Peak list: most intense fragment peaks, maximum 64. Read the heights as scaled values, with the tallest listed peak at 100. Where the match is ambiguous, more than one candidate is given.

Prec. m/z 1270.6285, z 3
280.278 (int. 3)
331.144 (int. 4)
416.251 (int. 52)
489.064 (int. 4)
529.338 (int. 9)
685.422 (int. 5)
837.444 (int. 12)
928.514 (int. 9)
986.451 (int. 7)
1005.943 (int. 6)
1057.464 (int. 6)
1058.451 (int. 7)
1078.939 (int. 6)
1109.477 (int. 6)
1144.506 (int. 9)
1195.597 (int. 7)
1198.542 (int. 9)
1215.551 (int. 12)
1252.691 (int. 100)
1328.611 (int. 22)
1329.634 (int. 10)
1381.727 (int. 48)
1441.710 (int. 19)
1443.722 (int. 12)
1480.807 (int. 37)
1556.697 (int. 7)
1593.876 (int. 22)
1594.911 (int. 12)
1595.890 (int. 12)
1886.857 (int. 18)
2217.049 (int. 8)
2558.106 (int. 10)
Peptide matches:
#1 HAAYNDLNSASALIDDNTC(cam)AVIVEPVQGEGGVIPATK [90%]
Chemical formula: C163H261N45O58S | Monoisotopic mass: 3808.8578 Da | Cleavages seen: 15 of 36
Fragment annotation: internal C(cam)AV at 331.144; y4 at 416.251; y5 at 529.338; y7 at 685.422; y10 at 928.514; b9 at 986.451; b10 at 1057.464; b11 at 1144.506; b12 at 1215.551; y13 at 1252.691; b13 at 1328.611; y14 at 1381.727; b14 at 1441.710; y15 at 1480.807; y16 at 1593.876; b18 at 1886.857

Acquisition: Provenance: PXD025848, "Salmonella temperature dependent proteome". Sampled organism(s): Salmonella enterica subsp. enterica serovar Typhimurium str. 14028S. Conditions of this sample: strain: 14028s (NCTC 12023); genotype: wild type; material: whole cell lysate; treatment: growth temperature 20 °C; medium: LB medium. Peptides were generated by digestion with trypsin. For these measurements the instrument was Q Exactive.